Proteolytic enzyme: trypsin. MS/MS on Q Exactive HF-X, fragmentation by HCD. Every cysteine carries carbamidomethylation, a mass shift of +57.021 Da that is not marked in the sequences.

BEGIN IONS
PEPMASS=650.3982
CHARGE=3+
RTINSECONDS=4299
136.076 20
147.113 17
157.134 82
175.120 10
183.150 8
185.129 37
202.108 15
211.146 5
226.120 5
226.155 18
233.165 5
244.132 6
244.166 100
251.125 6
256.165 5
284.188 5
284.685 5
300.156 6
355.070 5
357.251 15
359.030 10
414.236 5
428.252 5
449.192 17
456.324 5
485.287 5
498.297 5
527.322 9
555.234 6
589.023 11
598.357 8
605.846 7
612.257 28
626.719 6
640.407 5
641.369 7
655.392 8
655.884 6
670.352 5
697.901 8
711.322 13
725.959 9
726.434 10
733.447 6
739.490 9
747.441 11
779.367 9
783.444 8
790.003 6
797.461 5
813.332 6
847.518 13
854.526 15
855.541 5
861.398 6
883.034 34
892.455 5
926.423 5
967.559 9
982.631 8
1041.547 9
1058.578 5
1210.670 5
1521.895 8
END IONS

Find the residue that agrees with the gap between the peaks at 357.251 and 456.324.
Taking the difference yields 99.073, in agreement with valine (V), residue mass 99.068.

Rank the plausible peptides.
1. AIADKVQQLKDALVVLPK [very strong, 99%]

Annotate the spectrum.
147.113 y1 | 157.134 a2 | 183.150 internal-LP-CO | 185.129 b2 | 211.146 internal-LP | 226.155 y2-H2O | 244.166 y2 | 256.165 b3 | 300.156 internal-IAD | 357.251 y3 | 414.236 internal-ADKV | 428.252 internal-IADK | 456.324 y4 | 589.023 y16³⁺ | 598.357 b6 | 605.846 b11²⁺ | 626.719 y17³⁺ | 641.369 b12²⁺ | 697.901 b13²⁺ | 725.959 y13²⁺ | 747.441 b14²⁺ | 790.003 y14²⁺ | 847.518 y15²⁺ | 854.526 y8 | 883.034 y16²⁺ | 967.559 b9 | 982.631 y9 | 1210.670 b11